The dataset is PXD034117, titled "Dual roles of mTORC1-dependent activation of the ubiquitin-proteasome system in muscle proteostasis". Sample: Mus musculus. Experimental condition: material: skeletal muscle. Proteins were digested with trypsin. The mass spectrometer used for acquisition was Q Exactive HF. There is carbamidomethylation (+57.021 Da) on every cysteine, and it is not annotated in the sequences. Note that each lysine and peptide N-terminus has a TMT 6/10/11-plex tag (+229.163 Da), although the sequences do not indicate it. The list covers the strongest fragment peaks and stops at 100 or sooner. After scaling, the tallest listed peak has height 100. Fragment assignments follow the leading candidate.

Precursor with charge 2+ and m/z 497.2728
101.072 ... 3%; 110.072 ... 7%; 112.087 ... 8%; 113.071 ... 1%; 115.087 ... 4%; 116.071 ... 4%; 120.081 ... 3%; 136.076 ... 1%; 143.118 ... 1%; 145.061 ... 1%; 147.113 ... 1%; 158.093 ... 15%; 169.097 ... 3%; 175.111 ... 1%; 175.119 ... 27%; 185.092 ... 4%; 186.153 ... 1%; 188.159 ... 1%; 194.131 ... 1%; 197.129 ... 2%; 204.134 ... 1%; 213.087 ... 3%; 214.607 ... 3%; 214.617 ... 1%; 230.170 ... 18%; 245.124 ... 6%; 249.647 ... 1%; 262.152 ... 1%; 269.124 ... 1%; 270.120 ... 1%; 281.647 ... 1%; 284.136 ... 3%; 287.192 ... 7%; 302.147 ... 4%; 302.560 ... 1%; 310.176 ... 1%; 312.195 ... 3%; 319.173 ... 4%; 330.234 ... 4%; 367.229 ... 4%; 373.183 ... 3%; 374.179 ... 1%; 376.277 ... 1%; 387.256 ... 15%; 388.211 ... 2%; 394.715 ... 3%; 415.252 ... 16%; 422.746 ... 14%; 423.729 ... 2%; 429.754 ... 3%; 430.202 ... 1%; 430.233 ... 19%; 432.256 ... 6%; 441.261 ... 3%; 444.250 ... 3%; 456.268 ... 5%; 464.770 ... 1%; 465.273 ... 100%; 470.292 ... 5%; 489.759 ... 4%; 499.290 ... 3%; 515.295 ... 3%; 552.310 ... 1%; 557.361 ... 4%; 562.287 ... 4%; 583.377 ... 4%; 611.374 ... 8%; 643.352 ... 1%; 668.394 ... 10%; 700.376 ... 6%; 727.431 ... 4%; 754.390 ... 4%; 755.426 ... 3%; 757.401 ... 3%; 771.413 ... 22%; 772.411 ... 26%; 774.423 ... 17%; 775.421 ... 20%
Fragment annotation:
175.119,y1 +R
262.152,y2 +S
319.173,y3 +G
432.256,y4 +L
287.192,b1 +G
415.252,b2 +Q
562.287,b3 +M[+15.9949]
158.093,y1-NH3
245.124,y2-NH3
302.147,y3-NH3
515.295,y5-CH4SO
643.352,y6-CH4SO
611.374,b4-CH4SO
668.394,b5-CH4SO
755.426,b6-CH4SO
387.256,a2
465.273,parent-CH4SO++
101.072,Imm-Q
112.087,Imm-R-NH3
230.170,tag ion
Best candidate: GQM[+15.9949]LGSR
Probability: 99%
Not ruled out: none found
Mass error: +3.5 ppm
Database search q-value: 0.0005
Protein match: Nebulin-related-anchoring protein (Nrap, Q80XB4)
Organism: Mus musculus